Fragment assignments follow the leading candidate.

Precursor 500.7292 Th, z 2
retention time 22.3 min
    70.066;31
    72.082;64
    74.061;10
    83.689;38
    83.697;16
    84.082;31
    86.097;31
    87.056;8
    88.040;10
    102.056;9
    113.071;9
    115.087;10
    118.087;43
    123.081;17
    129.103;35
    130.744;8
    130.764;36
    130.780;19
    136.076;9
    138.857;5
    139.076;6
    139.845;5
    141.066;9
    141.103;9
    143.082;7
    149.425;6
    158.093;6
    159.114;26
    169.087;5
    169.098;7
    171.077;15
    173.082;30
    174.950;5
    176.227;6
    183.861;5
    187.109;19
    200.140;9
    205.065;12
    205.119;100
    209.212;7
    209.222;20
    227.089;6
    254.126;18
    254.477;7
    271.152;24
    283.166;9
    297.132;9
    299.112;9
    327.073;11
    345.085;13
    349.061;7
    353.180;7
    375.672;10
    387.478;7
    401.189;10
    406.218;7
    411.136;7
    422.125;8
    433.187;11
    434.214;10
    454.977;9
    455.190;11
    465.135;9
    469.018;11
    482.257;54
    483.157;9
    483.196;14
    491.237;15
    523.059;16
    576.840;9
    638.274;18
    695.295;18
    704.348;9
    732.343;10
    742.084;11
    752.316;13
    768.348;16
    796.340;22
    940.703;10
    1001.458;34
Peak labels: y1 = 118.087; y2 = 205.119; b2 = 271.152; b3 = 434.214; b4 = 491.237; b5 = 638.274; b6 = 695.295; b7 = 796.340; y2-H2O = 187.109; b2-NH3 = 254.126; b7-CH4SO = 732.343; b8-H2O++ = 433.187; a1 = 87.056; a3 = 406.218; a7 = 768.348; V immonium = 72.082; T immonium = 74.061; Y immonium = 136.076
Potential peptides: {"NRYGM[+15.9949]GTSV": "99%"}
PTMs: oxidation on M5 | Formula: C40H65N13O15S | Monoisotopic mass: 999.4444 Da | Explained intensity: 33% | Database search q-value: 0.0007 | Protein match: Pyruvate dehydrogenase E1 component subunit alpha, somatic form, mitochondrial (PDHA1, P08559) | Taxon: Homo sapiens

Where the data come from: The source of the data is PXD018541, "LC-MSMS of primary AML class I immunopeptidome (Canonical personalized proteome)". The sample under study is from Homo sapiens. Conditions of this sample: material: leukemic blasts; clinical group: acute myeloid leukemia; extract: MHC class I peptides. The peptides went into the measurement without being digested by a protease. Spectrometer: Q Exactive HF.